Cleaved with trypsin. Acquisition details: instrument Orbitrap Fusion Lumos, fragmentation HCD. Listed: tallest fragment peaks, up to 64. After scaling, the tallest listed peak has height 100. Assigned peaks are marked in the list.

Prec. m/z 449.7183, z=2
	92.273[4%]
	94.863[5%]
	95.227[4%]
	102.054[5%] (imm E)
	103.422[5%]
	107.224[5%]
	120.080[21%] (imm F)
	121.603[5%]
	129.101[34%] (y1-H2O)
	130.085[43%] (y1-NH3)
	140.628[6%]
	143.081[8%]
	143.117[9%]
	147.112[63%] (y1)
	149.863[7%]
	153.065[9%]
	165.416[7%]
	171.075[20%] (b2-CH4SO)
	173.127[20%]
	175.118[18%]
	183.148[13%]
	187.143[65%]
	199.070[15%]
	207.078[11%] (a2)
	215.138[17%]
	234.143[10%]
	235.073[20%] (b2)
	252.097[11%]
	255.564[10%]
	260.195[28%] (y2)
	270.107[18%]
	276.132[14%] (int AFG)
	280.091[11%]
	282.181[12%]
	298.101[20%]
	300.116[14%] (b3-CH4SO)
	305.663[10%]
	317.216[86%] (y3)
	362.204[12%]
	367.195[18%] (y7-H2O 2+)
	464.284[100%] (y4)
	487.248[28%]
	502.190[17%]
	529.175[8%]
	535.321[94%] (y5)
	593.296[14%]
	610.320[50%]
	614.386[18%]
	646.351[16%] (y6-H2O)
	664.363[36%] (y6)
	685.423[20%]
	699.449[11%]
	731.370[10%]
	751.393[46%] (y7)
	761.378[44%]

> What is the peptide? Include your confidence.
1. M(ox)SEAFGLK (confidence 99%)

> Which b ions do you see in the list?
b2.